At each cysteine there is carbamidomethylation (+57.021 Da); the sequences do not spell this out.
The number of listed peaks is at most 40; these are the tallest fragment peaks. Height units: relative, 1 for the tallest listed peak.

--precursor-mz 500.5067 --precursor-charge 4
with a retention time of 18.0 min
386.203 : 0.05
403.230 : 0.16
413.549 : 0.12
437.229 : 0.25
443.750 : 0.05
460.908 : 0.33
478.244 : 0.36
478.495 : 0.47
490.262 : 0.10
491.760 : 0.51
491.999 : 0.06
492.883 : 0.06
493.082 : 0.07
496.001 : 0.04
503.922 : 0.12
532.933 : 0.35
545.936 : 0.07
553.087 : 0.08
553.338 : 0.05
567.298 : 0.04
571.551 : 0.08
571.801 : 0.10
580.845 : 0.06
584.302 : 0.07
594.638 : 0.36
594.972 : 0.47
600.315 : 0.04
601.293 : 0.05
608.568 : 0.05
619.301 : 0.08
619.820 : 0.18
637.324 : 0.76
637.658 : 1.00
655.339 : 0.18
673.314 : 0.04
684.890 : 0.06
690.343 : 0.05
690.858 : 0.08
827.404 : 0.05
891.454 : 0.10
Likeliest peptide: RQRQDAAAAGAAAAAESGKQA (fairly high, 90%)
Modifications: none | Elemental formula: C79H135N31O30 | Calculated mass: 1997.9991 Da | Precursor error: -0.7 ppm | Share of listed intensity explained: 69% | Bond coverage: 9 of 20 | Observed mass: 1997.998 Da
Peak identities:
* 403.230 = y4
* 490.262 = y5
* 619.301 = y6
* 690.343 = y7
* 584.302 = b12^2
* 619.820 = b13^2
* 413.549 = b13^3
* 655.339 = b14^2
* 437.229 = b14^3
* 690.858 = b15^2
* 460.908 = b15^3
* 503.922 = b16^3
* 532.933 = b17^3
* 827.404 = b18^2
* 891.454 = b19^2
* 594.638 = b19^3
* 637.324 = b20^3
* 386.203 = y4-NH3
* 601.293 = y6-H2O
* 673.314 = y7-NH3
* 496.001 = parent-H2O^4
* 594.972 = b19^3 13C
* 637.658 = b20^3 13C

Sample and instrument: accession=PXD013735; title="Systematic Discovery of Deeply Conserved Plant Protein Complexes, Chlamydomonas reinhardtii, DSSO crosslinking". The origin of the sample is Chlamydomonas reinhardtii. Enzyme: chymotrypsin. Tandem mass spectra were obtained on Orbitrap Fusion Lumos by means of CID fragmentation.